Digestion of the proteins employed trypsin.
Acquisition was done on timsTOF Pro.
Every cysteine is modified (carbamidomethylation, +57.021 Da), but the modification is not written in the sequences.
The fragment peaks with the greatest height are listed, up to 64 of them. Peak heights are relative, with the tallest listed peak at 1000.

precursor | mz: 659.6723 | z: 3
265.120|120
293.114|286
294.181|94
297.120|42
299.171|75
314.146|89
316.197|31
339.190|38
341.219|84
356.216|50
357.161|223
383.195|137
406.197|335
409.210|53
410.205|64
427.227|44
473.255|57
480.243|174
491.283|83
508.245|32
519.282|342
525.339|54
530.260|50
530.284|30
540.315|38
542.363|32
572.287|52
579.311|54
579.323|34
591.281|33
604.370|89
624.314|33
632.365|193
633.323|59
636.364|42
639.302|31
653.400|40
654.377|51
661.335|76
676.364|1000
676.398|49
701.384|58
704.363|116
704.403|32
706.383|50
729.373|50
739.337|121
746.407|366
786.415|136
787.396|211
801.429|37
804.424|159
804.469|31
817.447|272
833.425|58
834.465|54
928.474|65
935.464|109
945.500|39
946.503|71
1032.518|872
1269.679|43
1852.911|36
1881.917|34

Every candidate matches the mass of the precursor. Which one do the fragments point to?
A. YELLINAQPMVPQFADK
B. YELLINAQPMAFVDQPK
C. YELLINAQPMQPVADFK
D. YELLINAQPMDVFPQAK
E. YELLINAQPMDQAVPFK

The answer is YELLINAQPMQPVADFK, option C. Matches (b and y ions) = 12 for A, 11 for B, 16 for C, 11 for D and 12 for E.

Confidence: very strong, 99%
Labelled peaks: y(2)+ +FK (294.181); y(3)+ +D (409.210); y(4)+ +A (480.243); y(5)+ +V (579.311); y(6)+ +P (676.364); y(7)+ +Q (804.424); y(8)+ +M (935.464); y(9)+ +P (1032.518); y(14)++ (786.415); b(2)+ +YE (293.114); b(3)+ +L (406.197); b(4)+ +L (519.282); b(5)+ +I (632.365); b(6)+ +N (746.407); b(7)+ +A (817.447); b(8)+ +Q (945.500); y(7)-NH3+ (787.396); y(9)-NH3++ (508.245); b(6)-NH3+ (729.373); b(8)-NH3+ (928.474); a(2)+ (265.120); a(4)+ (491.283); a(5)+ (604.370); int INA (299.171); int NAQ (314.146); int LIN (341.219); int ELL (356.216); int QPM (357.161); int PVAD (383.195); int INAQ (427.227); int PVADF (530.260); int PMQPVA (624.314)